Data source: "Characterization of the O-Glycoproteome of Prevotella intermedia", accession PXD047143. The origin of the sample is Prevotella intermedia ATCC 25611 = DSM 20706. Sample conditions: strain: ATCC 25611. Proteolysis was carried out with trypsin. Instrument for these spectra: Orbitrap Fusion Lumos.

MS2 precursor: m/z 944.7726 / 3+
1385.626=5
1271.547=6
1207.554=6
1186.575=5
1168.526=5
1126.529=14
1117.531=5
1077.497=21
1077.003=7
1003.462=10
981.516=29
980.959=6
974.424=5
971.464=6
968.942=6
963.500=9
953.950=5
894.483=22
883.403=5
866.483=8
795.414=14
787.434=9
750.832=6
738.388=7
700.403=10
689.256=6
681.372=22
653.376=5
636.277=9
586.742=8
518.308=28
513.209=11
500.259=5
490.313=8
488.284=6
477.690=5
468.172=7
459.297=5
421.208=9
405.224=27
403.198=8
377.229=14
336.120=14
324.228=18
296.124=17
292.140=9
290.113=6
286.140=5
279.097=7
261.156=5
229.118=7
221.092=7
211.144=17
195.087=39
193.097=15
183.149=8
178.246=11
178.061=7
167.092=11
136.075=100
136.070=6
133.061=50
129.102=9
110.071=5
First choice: GHPLIYGGVSPGSM[Oxidation]GQDAGHAFVIDGYN
Confidence: toss-up
Competing matches: GHPLIYGGVSP[Oxidation]GSMGQDAGHAFVIDGYN (toss-up)
Precursor neutral mass: 2831.296 Da
Peak annotations (best match): 110.07 is immonium H, 133.06 is y1, 136.08 is immonium Y, 167.09 is a2, 183.15 is int(PL-CO), 193.10 is int(YG-CO), 195.09 is b2, 211.14 is int(PL), 221.09 is int(YG), 229.12 is int(ID), 279.10 is y2-NH3, 286.14 is int(IDG), 292.14 is b3, 296.12 is y2, 324.23 is int(PLI), 336.12 is y3-NH3, 377.23 is a4, 405.22 is b4, 468.17 is y4, 490.31 is a5, 518.31 is b5, 653.38 is a6, 681.37 is b6, 738.39 is b7, 795.41 is b8, 866.48 is a9, 894.48 is b9, 963.50 is b10-H2O, 981.52 is b10, 1003.46 is b21++, 1077.00 is b22++, 1117.53 is b23-H2O++, 1126.53 is b23++